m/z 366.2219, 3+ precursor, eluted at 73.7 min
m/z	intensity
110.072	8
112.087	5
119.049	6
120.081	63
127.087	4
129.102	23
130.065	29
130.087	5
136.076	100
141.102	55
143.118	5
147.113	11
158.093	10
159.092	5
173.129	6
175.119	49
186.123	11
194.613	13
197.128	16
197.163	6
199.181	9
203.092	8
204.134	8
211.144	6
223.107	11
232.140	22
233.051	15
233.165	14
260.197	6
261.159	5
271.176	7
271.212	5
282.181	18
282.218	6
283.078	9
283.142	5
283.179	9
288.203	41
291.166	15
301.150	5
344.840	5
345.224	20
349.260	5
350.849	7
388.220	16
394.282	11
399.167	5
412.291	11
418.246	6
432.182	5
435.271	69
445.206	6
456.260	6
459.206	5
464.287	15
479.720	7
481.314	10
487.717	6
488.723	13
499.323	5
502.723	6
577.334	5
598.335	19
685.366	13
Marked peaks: y1 175.119, y2 288.203, y3 435.271, y4 598.335, y5 685.366, b1 186.123, b3 412.291, b4 499.323, y1-NH3 158.093, y2-NH3 271.176, y3-NH3 418.246, b2-NH3 282.181, b2-H2O++ 141.102, b3-H2O 394.282, b4-H2O 481.314, a2 271.212, FI-CO internal 233.165, FI internal 261.159, imm(R-NH3) 112.087, imm(F) 120.081, imm(Y) 136.076
Proposed sequence: (cam)-KLLSYFIR
How sure: 0.80
Runners-up: something unlisted (0.20)
Neutral mass: 1095.644 Da

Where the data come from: The sample analysed here came from Tenebrio molitor. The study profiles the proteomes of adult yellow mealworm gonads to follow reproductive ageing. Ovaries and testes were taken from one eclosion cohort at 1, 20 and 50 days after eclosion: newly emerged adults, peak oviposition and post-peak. Sample conditions: material: ovary; time: 1 days post-eclosion. Proteins were digested with trypsin. Instrument used: Q Exactive HF. Fragmentation used: HCD.